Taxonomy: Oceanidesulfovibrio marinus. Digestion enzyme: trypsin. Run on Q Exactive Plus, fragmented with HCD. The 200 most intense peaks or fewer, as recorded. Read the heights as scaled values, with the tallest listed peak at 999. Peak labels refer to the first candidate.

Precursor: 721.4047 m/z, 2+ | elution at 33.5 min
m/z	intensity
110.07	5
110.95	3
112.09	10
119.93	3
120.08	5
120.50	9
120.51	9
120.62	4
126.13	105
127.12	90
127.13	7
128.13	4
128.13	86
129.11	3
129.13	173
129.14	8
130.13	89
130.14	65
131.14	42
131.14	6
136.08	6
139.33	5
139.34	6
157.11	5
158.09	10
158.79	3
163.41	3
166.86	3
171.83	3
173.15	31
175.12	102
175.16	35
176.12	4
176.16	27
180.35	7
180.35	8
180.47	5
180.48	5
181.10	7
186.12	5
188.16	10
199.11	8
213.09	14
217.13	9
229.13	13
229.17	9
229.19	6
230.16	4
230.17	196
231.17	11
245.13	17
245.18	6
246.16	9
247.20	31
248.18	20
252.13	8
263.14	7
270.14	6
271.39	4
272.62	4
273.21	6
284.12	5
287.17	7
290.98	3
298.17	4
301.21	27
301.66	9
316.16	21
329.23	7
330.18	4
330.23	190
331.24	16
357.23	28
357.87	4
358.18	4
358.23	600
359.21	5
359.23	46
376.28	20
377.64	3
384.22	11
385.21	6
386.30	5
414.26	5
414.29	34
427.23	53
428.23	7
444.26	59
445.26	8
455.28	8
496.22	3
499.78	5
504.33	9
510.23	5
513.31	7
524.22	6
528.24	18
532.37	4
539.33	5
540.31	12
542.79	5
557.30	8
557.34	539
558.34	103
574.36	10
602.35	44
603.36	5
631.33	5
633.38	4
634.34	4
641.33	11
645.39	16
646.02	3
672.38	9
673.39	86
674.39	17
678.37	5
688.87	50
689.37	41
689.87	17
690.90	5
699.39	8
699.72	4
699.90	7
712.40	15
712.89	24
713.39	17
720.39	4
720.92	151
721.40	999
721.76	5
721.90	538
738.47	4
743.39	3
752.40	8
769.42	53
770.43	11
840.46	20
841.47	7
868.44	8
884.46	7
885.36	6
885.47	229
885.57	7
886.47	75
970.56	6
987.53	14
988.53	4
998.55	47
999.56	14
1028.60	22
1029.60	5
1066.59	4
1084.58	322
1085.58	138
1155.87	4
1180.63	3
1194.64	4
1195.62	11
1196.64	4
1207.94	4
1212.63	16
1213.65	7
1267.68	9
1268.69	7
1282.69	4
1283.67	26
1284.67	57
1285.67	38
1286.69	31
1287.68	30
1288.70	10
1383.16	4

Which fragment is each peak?
721.40 p(2+), 358.23 b1, 557.34 y5, 721.90 p(2+) M+1, 1084.58 y10, 885.47 b6, 230.17 intact tag, 330.23 a1, 129.13 reporter ion, 1085.58 y10 M+1, 126.13 reporter ion, 558.34 y5 M+1, 175.12 y1, 127.12 reporter ion, 130.13 reporter ion, 673.39 b4, 128.13 reporter ion, 886.47 b6 M+1, 130.14 reporter ion, 444.26 y4, 769.42 y7, 427.23 y4-NH3, 998.55 b7, 359.23 b1 M+1, 602.35 b3, 131.14 reporter ion, 712.89 p-NH3(2+), 316.16 int PFA, 840.46 y8, 528.24 int PFAPD, 245.13 int PF, 674.39 b4 M+1, 713.39 p-NH3(2+) M+1, 645.39 a4, 331.24 a1 M+1, 712.40 p-H2O(2+), 999.56 b7 M+1, 213.09 int PD, 987.53 y9, 229.13 y2-NH3, 540.31 y5-NH3, 231.17 intact tag M+1, 641.33 int PFAPDI, 770.43 y7 M+1, 112.09 immonium R-NH3, 158.09 y1-NH3, 574.36 a3, 1267.68 b10, 246.16 y2, 217.13 int PF-CO, 129.14 reporter ion, 455.28 b2, 752.40 y7-NH3, 868.44 b6-NH3, 252.13 int PTA-H2O, 199.11 int PT, 445.26 y4 M+1, 428.23 y4-NH3 M+1, 181.10 int PT-H2O, 1268.69 b10 M+1, 127.13 reporter ion, 841.47 y8 M+1, 131.14 reporter ion, 970.56 a7, 385.21 y7(2+), 270.14 int PTA, 539.33 y5-H2O, 542.79 y10(2+), 120.08 immonium F, 157.11 y1-H2O, 284.12 int APD, 603.36 b3 M+1, 988.53 y9 M+1, 128.13 reporter ion, 1196.64 b9, 330.18 y3-NH3, 176.12 y1 M+1, 129.11 immonium R

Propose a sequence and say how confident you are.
{"(tmt)-QPFAPDIPTAR": "99%"}

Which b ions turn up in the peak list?
b1, b2, b3, b4, b6, b7, b9 and b10.

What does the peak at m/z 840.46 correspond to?
Ion y8 is the peak at m/z 840.46: the last 8 residues (APDIPTAR), charge 1+.

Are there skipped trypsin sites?
None.

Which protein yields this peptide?
Tripartite tricarboxylate transporter substrate binding protein (DQK91_20505, A0A6P1ZAL9), residues 228 to 238.